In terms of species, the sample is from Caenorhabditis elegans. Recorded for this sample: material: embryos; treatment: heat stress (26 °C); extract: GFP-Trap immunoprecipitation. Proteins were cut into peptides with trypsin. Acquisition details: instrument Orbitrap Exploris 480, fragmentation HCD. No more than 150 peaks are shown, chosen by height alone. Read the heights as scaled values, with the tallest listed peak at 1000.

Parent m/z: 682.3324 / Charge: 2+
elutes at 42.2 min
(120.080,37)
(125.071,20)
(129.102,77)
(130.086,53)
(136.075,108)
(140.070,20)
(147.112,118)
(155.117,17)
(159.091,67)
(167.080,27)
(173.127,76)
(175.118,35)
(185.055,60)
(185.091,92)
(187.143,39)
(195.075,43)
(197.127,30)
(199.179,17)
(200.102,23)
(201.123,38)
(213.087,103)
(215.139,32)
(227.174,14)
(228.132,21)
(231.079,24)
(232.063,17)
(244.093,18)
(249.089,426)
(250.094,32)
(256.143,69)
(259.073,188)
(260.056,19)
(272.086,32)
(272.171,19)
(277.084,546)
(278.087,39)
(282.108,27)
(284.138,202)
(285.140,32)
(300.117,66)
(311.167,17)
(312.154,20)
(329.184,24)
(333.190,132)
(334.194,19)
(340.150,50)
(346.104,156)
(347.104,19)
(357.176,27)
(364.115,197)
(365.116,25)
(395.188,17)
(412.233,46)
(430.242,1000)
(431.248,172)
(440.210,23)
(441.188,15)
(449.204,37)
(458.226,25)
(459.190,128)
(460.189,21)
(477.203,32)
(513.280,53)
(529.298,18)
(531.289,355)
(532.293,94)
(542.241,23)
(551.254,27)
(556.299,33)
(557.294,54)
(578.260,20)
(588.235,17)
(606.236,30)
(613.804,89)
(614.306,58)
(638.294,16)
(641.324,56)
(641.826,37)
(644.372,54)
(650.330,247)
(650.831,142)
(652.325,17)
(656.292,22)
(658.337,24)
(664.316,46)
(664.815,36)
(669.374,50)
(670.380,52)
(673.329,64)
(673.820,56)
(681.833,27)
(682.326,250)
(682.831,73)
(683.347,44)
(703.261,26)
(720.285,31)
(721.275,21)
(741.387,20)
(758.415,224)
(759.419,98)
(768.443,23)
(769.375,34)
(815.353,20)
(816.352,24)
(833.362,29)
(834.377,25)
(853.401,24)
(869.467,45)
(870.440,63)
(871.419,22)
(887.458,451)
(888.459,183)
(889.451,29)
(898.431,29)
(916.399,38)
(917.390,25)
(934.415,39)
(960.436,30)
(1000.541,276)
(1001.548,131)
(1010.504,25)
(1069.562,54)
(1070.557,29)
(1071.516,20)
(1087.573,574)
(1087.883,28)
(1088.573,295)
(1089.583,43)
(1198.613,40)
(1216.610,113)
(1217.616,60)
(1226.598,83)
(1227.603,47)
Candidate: M(+15.99)ESIENITPWK (confident)
Modifications: oxidation on M1 | Chemical formula: C60H94N14O20S | Monoisotopic mass: 1362.6490 Da | Precursor mass error: +0.9 ppm | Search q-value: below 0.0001 | From protein: RING-type domain-containing protein (CELE_R74.8, O45722) | Location: 478-488 | Observed mass: 1362.650 Da | Stretches of unproven order: none
Annotated peaks:
m/z 147.112: y(1)
m/z 333.190: y(2)
m/z 430.242: y(3)
m/z 531.289: y(4)
m/z 644.372: y(5)
m/z 758.415: y(6)
m/z 887.458: y(7)
m/z 1000.541: y(8)
m/z 1087.573: y(9)
m/z 1216.610: y(10)
m/z 277.084: b(2)
m/z 364.115: b(3)
m/z 477.203: b(4)
m/z 606.236: b(5)
m/z 720.285: b(6)
m/z 833.362: b(7)
m/z 934.415: b(8)
m/z 129.102: y(1)-H2O
m/z 130.086: y(1)-NH3
m/z 412.233: y(3)-H2O
m/z 513.280: y(4)-H2O
m/z 741.387: y(6)-NH3
m/z 1069.562: y(9)-H2O
m/z 1198.613: y(10)-H2O
m/z 213.087: b(2)-CH4SO
m/z 259.073: b(2)-H2O
m/z 300.117: b(3)-CH4SO
m/z 346.104: b(3)-H2O
m/z 459.190: b(4)-H2O
m/z 542.241: b(5)-CH4SO
m/z 588.235: b(5)-H2O
m/z 703.261: b(6)-NH3
m/z 815.353: b(7)-H2O
m/z 916.399: b(8)-H2O
m/z 917.390: b(8)-NH3
m/z 249.089: a(2)
m/z 449.204: a(4)
m/z 650.330: precursor-CH4SO^2
m/z 673.329: precursor-H2O^2
m/z 673.820: precursor-NH3^2
m/z 682.326: precursor^2
m/z 173.127: SI-CO internal
m/z 187.143: IT-CO internal
m/z 197.127: IT-H2O internal
m/z 201.123: SI internal
m/z 215.139: IT internal
m/z 228.132: NI internal
m/z 244.093: EN internal
m/z 256.143: PW-CO internal
m/z 284.138: PW internal
m/z 357.176: IEN internal
m/z 159.091: Imm-W
m/z 250.094: a(2) M+1
m/z 278.087: b(2) M+1
m/z 285.140: PW internal M+1
m/z 334.194: y(2) M+1
m/z 347.104: b(3)-H2O M+1
m/z 365.116: b(3) M+1
m/z 431.248: y(3) M+1
m/z 460.189: b(4)-H2O M+1
m/z 532.293: y(4) M+1
m/z 650.831: precursor-CH4SO^2 M+1
m/z 682.831: precursor^2 M+1
m/z 759.419: y(6) M+1
m/z 888.459: y(7) M+1
m/z 1001.548: y(8) M+1
m/z 1070.557: y(9)-H2O M+1
m/z 1088.573: y(9) M+1
m/z 1089.583: y(9) M+2
m/z 1217.616: y(10) M+1